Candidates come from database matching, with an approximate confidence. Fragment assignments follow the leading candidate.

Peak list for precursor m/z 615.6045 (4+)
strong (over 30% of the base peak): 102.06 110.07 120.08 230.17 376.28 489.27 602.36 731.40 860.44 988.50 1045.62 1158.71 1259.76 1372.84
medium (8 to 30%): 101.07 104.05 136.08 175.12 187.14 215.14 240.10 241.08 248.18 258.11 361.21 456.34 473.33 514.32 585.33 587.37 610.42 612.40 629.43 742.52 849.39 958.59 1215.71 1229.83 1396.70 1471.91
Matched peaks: y1 +R = 175.12; y3 +PK[TMT6plex] = 629.43; y4 +I = 742.52; y6 +SE = 958.59; y7 +S = 1045.62; y8 +I = 1158.71; y9 +T = 1259.76; y10 +L = 1372.84; y11 +V = 1471.91; b1 +[TMT6plex]-M = 361.21; b2 +Q = 489.27; b3 +L = 602.36; b4 +E = 731.40; b5 +E = 860.44; b6 +Q = 988.50; y3-17 = 612.40; b3-17 = 585.33; internal LT-28 = 187.14; internal LT = 215.14; internal EQ-18 = 240.10; internal EQ = 258.11; immonium Q = 101.07; immonium E = 102.06; immonium M = 104.05; whole tag = 230.17
Rank 1: [TMT6plex]-MQLEEQVLTISSEIPK[TMT6plex]R, 99%
Modifications: a TMT 6/10/11-plex tag on the N-terminus and a TMT 6/10/11-plex tag on K16
Formula: C102[13C]8H189N25[15N]2O33S
Calculated mass: 2458.3871 Da
Precursor error: +0.7 ppm
Matched intensity: 73%
Bonds covered: 14 of 16
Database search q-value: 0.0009
From protein: RAD50-interacting protein 1 (RINT1, Q6NUQ1)
Location: 86-102

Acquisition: Sample organism: Homo sapiens. Sample details: strain: iPSC line with NKX2-1 GFP and SFTPC tdTomato reporters; material: iPSC-derived alveolar epithelial type 2 cells; genotype: doxycycline-inducible KRAS G12D in AAVS1; extract: whole proteome; tmt mix: doxycycline vs vehicle. Protease: trypsin. Instrument: Q Exactive HF-X. Fragment m/z values are singly charged equivalents where a charge could be assigned, and as recorded otherwise.